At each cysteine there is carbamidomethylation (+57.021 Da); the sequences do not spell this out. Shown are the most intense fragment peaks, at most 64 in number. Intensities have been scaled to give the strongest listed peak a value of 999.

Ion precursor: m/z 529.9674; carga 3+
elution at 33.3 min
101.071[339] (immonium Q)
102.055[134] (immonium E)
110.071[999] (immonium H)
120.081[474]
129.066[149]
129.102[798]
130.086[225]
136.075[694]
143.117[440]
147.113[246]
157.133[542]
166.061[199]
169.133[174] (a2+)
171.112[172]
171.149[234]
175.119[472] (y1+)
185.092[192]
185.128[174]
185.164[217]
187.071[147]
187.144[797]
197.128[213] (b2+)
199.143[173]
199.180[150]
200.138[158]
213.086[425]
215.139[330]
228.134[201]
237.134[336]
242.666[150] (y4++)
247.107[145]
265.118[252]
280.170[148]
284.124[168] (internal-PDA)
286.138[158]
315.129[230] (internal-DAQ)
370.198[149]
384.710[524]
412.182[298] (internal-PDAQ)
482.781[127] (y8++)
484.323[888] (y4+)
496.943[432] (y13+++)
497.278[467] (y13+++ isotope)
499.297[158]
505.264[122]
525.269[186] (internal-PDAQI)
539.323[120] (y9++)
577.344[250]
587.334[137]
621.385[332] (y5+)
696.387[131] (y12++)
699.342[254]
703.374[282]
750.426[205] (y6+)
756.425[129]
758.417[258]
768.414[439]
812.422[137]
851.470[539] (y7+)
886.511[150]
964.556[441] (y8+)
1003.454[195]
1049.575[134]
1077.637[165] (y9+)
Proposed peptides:
1. VPDAQIITEHPVIR (prob. 0.99)
PTMs: none | Theoretical neutral mass: 1586.8780 Da | Precursor error: +1.5 ppm | Bond coverage: 9 of 13 | Residues the ladder does not order: D3-Q5, P11-I13

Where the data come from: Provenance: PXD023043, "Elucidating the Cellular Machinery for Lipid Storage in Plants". Sample source (organism): Nicotiana benthamiana. The peptides result from digestion with trypsin. Instrument | Q Exactive.